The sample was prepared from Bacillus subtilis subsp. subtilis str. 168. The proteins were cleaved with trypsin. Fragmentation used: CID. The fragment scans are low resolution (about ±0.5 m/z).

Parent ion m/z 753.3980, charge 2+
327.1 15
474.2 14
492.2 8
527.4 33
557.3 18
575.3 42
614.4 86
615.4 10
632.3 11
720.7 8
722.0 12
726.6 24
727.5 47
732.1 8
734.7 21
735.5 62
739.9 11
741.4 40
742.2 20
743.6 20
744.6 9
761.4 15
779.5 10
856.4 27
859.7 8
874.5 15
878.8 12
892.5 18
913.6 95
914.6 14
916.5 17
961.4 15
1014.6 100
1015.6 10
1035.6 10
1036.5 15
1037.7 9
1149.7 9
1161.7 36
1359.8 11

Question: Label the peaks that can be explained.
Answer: {"327.1": "b4-H2O+", "474.2": "b5-H2O+", "492.2": "b5+", "527.4": "y5+", "575.3": "b6-H2O+", "614.4": "y6+", "615.4": "y6+ isotope", "632.3": "b7-H2O+", "727.5": "y7+", "761.4": "b8-H2O+", "779.5": "b8+", "856.4": "y8+", "874.5": "b9-H2O+", "892.5": "b9+", "913.6": "y9+", "914.6": "y9+ isotope", "961.4": "b10-H2O+", "1014.6": "y10+", "1015.6": "y10+ isotope", "1161.7": "y11+", "1359.8": "b14+ or y14-NH3+"}

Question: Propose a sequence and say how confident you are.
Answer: ESGAFTGEISPVALK
Reliability: confident

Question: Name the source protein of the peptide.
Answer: Triosephosphate isomerase (tpiA, P27876), residues 70 to 84.

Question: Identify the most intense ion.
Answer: The peak at m/z 1014.6 comes from y10+, that is, the last 10 residues (TGEISPVALK), charge 1+.